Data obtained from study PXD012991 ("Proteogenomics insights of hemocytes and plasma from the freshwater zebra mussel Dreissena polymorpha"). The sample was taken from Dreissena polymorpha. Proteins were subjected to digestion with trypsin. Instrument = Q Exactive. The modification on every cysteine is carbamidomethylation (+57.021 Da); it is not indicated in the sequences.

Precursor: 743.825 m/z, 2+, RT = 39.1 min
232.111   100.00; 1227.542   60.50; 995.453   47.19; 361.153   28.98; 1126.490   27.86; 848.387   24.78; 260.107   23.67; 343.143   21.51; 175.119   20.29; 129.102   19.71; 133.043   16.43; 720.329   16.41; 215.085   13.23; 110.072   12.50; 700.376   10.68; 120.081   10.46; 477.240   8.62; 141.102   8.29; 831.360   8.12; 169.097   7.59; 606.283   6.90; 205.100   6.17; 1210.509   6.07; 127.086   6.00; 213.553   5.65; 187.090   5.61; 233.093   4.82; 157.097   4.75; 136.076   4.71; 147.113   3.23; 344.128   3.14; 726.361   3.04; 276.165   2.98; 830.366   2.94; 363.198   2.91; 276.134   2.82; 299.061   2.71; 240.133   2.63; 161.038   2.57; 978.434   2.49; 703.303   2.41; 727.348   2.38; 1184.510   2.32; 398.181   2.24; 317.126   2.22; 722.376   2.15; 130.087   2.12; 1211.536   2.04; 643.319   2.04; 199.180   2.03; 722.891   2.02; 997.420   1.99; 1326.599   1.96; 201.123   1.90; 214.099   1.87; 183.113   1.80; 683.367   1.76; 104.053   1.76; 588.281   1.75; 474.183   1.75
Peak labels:
ion	m/z
y1	175.119
y2	276.165
y3	363.198
y4	477.240
y5	606.283
y6	720.329
y7	848.387
y8	995.453
y9	1126.490
y10	1227.542
y11	1326.599
b2	260.107
b3	361.153
y5-H2O	588.281
y6-NH3	703.303
y7-H2O	830.366
y7-NH3	831.360
y8-NH3	978.434
y10-NH3	1210.509
b3-H2O	343.143
b4-H2O	474.183
a1	133.043
a2	232.111
internal-VT-H2O	183.113
internal-VT	201.123
internal-TM-CO	205.100
internal-TM-H2O	215.085
internal-TM	233.093
internal-FQ	276.134
imm M	104.053
imm F	120.081
Putative IDs: {"CVTMFQNENSTR": 0.99}
Molecular formula: C59H95N19O22S2 | Monoisotopic mass: 1485.6340 Da | Matched intensity: 79% | Protein: protein kinase C (DPMN_096446, A0A9D4L9S1) | Observed mass: 1485.635 Da | Order not shown by the fragments: none